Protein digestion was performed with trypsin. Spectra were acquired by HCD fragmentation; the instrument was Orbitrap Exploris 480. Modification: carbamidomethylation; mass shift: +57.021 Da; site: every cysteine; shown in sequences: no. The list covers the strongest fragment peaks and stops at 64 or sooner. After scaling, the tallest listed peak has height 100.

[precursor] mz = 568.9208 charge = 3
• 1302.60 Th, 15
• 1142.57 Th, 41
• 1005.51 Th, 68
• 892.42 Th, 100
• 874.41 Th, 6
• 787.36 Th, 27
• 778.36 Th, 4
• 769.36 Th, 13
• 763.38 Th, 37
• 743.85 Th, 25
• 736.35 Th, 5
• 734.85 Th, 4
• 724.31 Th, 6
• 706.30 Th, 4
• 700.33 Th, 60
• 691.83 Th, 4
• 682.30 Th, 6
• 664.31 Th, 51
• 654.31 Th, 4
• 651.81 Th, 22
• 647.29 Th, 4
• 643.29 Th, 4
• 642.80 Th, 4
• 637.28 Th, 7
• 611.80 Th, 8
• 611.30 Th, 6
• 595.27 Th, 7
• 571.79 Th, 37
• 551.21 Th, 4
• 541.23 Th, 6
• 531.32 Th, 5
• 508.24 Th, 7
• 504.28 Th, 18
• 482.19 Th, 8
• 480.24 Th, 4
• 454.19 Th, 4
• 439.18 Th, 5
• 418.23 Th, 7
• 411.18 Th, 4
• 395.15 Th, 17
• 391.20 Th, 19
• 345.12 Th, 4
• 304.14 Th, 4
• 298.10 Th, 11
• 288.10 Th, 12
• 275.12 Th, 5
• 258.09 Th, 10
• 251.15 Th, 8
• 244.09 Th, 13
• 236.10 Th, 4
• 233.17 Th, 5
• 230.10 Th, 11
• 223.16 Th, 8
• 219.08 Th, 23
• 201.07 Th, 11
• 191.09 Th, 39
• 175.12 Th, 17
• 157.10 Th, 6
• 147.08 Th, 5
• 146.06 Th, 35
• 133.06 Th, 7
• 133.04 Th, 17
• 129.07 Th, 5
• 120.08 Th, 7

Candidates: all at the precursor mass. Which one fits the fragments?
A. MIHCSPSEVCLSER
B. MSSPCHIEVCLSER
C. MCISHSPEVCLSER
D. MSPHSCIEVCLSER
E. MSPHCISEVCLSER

B, which is MSSPCHIEVCLSER.

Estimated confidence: 99%
Fragment assignments: y7 at 892.42; y8 at 1005.51; y11²⁺ at 700.33; y5 at 664.31; y9 at 1142.57; a2 at 191.09; y6 at 763.38; y9²⁺ at 571.79; y13²⁺ at 787.36; y12²⁺ at 743.85; b2 at 219.08; y10²⁺ at 651.81; y3 at 391.20; y4 at 504.28; C(cam) immonium at 133.04; int(PCH) at 395.15; y1 at 175.12; y10 at 1302.60; b3-H2O at 288.10; b2-H2O at 201.07; int(CH) at 298.10; int(PC-CO) at 230.10; int(PC) at 258.09; int(HI-CO) at 223.16; int(HI) at 251.15; int(SPCH) at 482.19; int(PCHI) at 508.24; int(PCHIE) at 637.28; y7-H2O at 874.41; int(PCHIEV) at 736.35; y12-H2O²⁺ at 734.85; y13-H2O²⁺ at 778.36; y10-NH3²⁺ at 643.29; y5-NH3 at 647.29; int(SPC) at 345.12; y10-H2O²⁺ at 642.80; int(CHI) at 411.18